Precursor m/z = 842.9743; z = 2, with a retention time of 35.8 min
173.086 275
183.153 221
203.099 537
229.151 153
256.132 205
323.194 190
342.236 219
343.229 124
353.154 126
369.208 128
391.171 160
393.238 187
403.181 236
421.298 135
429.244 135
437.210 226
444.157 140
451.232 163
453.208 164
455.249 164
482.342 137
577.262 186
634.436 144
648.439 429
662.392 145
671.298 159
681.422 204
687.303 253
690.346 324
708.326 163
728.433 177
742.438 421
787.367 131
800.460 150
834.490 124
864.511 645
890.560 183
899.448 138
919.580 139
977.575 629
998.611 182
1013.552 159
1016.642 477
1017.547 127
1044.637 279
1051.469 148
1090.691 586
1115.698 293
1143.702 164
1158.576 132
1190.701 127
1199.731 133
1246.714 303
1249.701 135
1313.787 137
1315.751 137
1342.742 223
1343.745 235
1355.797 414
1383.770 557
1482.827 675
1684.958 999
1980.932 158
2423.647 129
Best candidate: [-17.0265]-QLDPGTLIVIRGHVPS, very likely, 90%
Modifications: cyclisation to pyroglutamate on the N-terminus
Molecular formula: C76H125N21O22
Theoretical neutral mass: 1683.9308 Da
Mass error: +1.9 ppm
Cleavages seen: 7 of 15
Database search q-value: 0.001
Observed mass: 1683.934 Da
Residues whose order the peaks leave open: Q1-P4, G5-T6, V9-G12, P15-S16
Peaks accounted for: 203.099 -> y2+; 437.210 -> b4+; 482.342 -> int IVIR; 577.262 -> b6-H2O+; 690.346 -> b7-H2O+; 864.511 -> y8+; 977.575 -> y9+; 1090.691 -> y10+; 1246.714 -> b12+; 1383.770 -> b13+; 1482.827 -> b14+

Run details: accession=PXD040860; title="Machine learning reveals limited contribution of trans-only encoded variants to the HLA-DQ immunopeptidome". This one is from Homo sapiens. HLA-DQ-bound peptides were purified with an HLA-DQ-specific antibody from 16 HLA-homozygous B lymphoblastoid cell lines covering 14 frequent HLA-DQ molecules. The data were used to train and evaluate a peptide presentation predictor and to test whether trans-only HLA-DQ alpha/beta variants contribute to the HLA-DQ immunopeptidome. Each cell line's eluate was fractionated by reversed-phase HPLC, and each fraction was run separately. Experimental condition: run type: fraction series; strain: IHW09052; material: HLA-homozygous B lymphoblastoid cells; medium: RPMI with 15% fetal bovine serum and sodium pyruvate; extract: HLA-DQ-bound peptides (SPVL3 antibody affinity eluate); fraction: RP-HPLC fraction 24. The samples were not digested with a protease. Instrument: TripleTOF 5600.